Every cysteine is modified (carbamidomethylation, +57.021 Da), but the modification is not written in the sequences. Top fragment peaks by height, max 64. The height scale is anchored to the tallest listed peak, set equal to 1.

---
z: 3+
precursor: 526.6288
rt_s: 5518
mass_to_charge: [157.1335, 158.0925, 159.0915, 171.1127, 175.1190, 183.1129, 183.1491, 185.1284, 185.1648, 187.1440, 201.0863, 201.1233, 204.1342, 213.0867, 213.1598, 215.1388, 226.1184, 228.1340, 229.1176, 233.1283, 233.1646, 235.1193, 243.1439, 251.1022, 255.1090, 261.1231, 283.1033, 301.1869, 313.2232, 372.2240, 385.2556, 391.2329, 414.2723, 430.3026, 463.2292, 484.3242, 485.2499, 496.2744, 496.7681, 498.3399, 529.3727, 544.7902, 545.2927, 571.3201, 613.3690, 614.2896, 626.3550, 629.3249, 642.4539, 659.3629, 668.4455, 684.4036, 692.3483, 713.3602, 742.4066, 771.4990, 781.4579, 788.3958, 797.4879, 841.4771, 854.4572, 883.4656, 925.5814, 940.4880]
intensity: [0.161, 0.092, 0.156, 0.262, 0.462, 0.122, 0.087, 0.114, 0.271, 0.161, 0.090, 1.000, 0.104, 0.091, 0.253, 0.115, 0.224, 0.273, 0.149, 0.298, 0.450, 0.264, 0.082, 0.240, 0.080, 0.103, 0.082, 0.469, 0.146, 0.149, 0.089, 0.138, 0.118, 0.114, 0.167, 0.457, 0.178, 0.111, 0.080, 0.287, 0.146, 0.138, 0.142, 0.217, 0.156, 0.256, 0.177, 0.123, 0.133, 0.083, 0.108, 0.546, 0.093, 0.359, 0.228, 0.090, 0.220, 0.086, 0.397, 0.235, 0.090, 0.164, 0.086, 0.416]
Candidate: FLDYNKLAEPIVR
Match probability: 99%
Modified residues: none; Elemental formula: C74H116N18O20; Calculated mass: 1576.8613 Da; Share of listed intensity explained: 22%; Bonds covered: 7 of 12; From protein: Uncharacterized protein (SPO3322, Q5LN90); Residues: 254-266; Organism: Ruegeria pomeroyi; Observed mass: 1576.865 Da
Assignments:
158.0925	y1-17
175.1190	y1
233.1646	a2
313.2232	internal-KLA
484.3242	y4
613.3690	y5
659.3629	y11(2+)
684.4036	y6
797.4879	y7
925.5814	y8
Probable second peptide in the scan: VLVLEDIPR (2+), giving b2 213.1598, y3 385.2556, y5 629.3249, y6 742.4066, y7 841.4771

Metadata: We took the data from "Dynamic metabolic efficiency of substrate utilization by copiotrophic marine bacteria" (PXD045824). Species in the dataset: Alteromonas macleodii and Ruegeria pomeroyi DSS-3. Conditions of this sample: strain: DSS-3; material: cells; medium: glucose + acetate. The sample was digested using trypsin. Which instrument? Orbitrap Fusion.